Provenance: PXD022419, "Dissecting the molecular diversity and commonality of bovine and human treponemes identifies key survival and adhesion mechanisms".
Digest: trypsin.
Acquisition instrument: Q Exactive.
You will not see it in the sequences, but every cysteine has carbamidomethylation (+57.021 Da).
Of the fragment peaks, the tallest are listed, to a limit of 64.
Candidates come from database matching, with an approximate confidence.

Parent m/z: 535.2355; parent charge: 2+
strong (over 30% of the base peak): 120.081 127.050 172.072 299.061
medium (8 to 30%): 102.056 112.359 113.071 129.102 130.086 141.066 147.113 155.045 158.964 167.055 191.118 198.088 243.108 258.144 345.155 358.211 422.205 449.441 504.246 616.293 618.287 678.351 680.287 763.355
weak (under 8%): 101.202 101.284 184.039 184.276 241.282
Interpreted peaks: 147.113: y1 +K, 422.205: y3 +M[Oxidation]Q, 680.287: y5 +EE, 172.072: b2 +GN, 243.108: b3 +A, 129.102: y1-H2O, 130.086: y1-NH3, 258.144: y2-NH3, 616.293: y5-CH4SO, 763.355: y6-CH4SO, 155.045: b2-NH3, 102.056: immonium E, 120.081: immonium F
Shortlist:
  GNAFEEM[Oxidation]QK: almost certain, 99%
Calculated monoisotopic mass: 1068.4546 Da | Matched intensity: 54% | Backbone bonds with an ion: 5 of 8 | Source protein: M18 family aminopeptidase (TPE_0818, S6A870)